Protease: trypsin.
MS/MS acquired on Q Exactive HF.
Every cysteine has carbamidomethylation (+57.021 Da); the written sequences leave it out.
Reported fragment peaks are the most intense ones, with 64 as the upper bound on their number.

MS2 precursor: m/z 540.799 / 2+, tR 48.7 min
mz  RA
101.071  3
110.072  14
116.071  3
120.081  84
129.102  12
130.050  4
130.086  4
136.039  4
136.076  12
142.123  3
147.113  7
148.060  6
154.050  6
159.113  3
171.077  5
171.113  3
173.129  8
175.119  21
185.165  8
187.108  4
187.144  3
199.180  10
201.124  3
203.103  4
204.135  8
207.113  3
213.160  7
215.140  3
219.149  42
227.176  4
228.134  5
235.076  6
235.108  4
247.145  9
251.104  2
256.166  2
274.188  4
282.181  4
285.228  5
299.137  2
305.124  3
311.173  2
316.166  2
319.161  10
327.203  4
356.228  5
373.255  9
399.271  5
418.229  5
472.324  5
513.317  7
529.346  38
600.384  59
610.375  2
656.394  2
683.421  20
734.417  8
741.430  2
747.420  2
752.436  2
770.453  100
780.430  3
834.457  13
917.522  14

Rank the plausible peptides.
* VFSM(ox)AGVVVR, probability 99%

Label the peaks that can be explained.
120.08: Imm-F, 175.12: y1, 207.11: internal-FS-CO, 219.15: a2, 228.13: internal-AGV, 235.08: internal-SM(ox), 235.11: internal-FS, 247.15: b2, 256.17: internal-GVV, 274.19: y2, 316.17: b3-H2O, 327.20: internal-AGVV, 356.23: y3-NH3, 373.26: y3, 472.32: y4, 529.35: y5, 600.38: y6, 683.42: y7-CH4SO, 747.42: y7, 770.45: y8-CH4SO, 834.46: y8, 917.52: y9-CH4SO